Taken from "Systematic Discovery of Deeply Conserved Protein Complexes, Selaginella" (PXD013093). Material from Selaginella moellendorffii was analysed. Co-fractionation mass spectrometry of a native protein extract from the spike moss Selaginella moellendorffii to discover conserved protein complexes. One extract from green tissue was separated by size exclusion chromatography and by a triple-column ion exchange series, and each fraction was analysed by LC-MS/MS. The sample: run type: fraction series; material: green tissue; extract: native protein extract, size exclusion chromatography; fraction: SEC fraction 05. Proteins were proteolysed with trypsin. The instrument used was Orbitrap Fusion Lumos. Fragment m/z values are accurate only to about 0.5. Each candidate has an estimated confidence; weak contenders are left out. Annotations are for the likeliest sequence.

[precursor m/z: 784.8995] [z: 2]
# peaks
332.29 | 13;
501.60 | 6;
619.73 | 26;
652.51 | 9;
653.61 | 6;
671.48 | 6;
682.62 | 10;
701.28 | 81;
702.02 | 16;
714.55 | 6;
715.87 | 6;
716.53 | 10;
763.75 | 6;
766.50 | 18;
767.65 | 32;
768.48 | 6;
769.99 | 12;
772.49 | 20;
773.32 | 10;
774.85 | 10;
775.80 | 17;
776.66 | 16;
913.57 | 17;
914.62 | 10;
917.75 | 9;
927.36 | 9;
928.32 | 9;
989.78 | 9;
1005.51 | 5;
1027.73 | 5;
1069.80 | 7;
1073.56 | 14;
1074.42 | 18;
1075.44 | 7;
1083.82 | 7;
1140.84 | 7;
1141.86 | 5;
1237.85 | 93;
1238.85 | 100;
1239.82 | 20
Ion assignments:
652.51 y6
766.50 y7 +N
913.57 y8 +F
1083.82 y10 +GI
1140.84 y11 +G
1237.85 y12 +P
619.73 y12 2+
701.28 y13 2+ +Y
332.29 b3 +PAY
775.80 precursor-H2O 2+
914.62 y8 13C
1141.86 y11 13C
Top hit: PAYPGGIFNPFGFGK
Estimated confidence: secure
Calculated mass: 1567.7823 Da
Precursor error: +1.3 ppm
Termini: one end was not made by the enzyme